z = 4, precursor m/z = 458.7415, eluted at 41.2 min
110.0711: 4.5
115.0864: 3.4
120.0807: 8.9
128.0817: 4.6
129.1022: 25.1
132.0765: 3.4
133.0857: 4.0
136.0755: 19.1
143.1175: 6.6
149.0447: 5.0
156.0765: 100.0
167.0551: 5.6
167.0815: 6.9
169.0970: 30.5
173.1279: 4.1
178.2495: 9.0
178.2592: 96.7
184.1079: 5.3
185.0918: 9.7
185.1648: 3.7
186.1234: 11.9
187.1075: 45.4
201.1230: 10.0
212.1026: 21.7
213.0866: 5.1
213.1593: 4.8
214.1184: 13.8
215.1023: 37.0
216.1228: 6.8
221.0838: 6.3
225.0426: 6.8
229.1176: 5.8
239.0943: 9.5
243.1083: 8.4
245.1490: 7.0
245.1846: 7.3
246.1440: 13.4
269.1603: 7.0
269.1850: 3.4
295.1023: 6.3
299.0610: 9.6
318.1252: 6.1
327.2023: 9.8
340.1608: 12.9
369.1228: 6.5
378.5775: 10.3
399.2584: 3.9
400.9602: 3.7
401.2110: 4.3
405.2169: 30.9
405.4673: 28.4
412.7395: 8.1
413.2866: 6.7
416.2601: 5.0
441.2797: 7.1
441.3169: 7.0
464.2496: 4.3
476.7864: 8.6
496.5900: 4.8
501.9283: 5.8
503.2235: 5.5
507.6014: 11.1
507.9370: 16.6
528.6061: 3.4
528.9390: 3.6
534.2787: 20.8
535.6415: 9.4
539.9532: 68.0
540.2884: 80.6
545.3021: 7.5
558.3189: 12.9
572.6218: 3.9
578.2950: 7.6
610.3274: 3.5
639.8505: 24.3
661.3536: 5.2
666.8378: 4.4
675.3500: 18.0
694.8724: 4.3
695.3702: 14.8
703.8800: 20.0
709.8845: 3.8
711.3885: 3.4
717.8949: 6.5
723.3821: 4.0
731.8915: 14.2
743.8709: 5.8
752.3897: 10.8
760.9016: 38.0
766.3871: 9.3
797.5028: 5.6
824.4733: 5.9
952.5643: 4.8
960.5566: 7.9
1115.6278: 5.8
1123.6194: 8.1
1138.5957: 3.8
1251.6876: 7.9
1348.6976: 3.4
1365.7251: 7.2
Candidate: VDPNQYYKIRSQAIH - 0.99
Molecular formula: C82H126N24O24; Mass error: -0.4 ppm; Protein: Lysine--tRNA ligase (KARS1, Q15046); Location: 71-85; Organism: Homo sapiens; Precursor neutral mass: 1830.937 Da; Residues whose order the peaks leave open: R10-A13
Peak assignments: imm. H 110.07; imm. Y 136.08; y1 156.08; a2 187.11; b2 215.10; y2 269.16; int(PNQ) 340.16; y13⁴⁺ 405.22; y13⁴⁺ 13C 405.47; y7²⁺ 412.74; y8²⁺ 476.79; int(PNQY) 503.22; y12³⁺ 507.60; y12³⁺ 13C 507.94; y13³⁺ 539.95; y13³⁺ 13C 540.29; y9²⁺ 558.32; y14³⁺ 578.30; y10²⁺ 639.85; y11-H2O²⁺ 694.87; y11-NH3²⁺ 695.37; y11²⁺ 703.88; y6 711.39; y12-NH3²⁺ 752.39; y12²⁺ 760.90; y7 824.47; y8 952.56; y9 1115.63

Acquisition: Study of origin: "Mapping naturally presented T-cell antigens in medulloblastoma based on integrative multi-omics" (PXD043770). Organism: Homo sapiens. Conditions of this sample: material: brain tumor tissue; clinical group: medulloblastoma; extract: HLA class II immunoprecipitation (Tü39 and L243). Enzyme: none (no digestion step). Setup: Orbitrap Fusion Lumos, HCD.